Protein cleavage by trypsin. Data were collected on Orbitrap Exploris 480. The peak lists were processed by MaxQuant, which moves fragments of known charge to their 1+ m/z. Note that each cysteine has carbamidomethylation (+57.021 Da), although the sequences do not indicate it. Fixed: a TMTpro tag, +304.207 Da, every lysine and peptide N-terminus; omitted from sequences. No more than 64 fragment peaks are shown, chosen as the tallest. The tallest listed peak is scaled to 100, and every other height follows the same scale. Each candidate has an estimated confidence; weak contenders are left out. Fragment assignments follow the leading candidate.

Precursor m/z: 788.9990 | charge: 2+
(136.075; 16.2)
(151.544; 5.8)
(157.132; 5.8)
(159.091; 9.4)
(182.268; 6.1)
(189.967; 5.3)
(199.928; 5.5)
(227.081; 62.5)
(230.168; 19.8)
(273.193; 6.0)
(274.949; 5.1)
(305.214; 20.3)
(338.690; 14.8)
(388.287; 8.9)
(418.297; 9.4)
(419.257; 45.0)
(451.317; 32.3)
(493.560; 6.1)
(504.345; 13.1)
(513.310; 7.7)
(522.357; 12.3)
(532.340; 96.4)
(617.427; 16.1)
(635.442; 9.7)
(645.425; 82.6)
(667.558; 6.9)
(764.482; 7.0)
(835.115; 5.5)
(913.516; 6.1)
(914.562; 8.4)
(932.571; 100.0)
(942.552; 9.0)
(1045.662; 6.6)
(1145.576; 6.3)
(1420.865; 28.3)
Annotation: tag ion at 305.21 | b1+ at 419.26 | y1+ at 451.32 | a2+ at 504.35 | y2+ at 522.36 | b2+ at 532.34 | a3+ at 617.43 | y3+ at 635.44 | b3+ at 645.43 | y4+ at 764.48 | y6-H2O+ at 914.56 | y6+ at 932.57 | b6+ at 942.55 | y7+ at 1045.66
Peptide: NLIPAELAK
P(correct): 0.99
Next best: none
Mods: only the fixed ones | Elemental formula: C60[13C]14H127N13[15N]4O19 | Monoisotopic mass: 1575.9845 Da | Explained intensity: 65% | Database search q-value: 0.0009 | Observed mass: 1575.983 Da